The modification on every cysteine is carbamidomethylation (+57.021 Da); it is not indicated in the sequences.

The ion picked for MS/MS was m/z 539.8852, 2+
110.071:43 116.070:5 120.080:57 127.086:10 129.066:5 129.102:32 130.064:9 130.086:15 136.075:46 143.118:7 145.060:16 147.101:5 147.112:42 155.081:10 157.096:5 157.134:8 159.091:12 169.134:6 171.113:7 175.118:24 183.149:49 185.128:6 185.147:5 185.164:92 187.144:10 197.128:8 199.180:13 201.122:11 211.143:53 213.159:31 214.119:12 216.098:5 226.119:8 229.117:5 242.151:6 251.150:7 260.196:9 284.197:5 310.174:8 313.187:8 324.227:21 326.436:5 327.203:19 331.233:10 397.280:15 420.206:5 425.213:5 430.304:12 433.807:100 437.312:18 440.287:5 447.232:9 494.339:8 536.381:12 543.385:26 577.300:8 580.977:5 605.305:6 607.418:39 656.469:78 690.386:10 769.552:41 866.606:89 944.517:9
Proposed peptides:
* IVPLILVAIK | 0.99
Modifications: none | Theoretical neutral mass: 1077.7526 Da | Intensity explained: 65% | Cleavages seen: 8 of 9 | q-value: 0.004 | Measured neutral mass: 1077.756 Da
What each peak is: 129.10 [y1-H2O], 130.09 [y1-NH3], 143.12 [int(VA-CO)], 147.11 [y1], 157.13 [int(AI-CO)], 169.13 [int(VP-CO)], 171.11 [int(VA)], 183.15 [int(PL-CO)], 185.13 [int(AI)], 185.16 [a2], 197.13 [int(VP)], 211.14 [int(PL)], 213.16 [b2], 260.20 [y2], 284.20 [int(LVA)], 324.23 [int(PLI)], 331.23 [y3], 397.28 [int(ILVA)], 430.30 [y4], 433.81 [y8^2+], 437.31 [int(PLIL)], 536.38 [b5], 543.39 [y5], 607.42 [int(PLILVA)], 656.47 [y6], 769.55 [y7], 866.61 [y8]

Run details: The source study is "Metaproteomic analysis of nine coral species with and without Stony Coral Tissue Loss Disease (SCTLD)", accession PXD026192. Conditions of this sample: organism: Meandrina meandrites; material: coral nubbin (tissue with skeleton). For digestion, trypsin was used. The measurements were made on Orbitrap Fusion Lumos.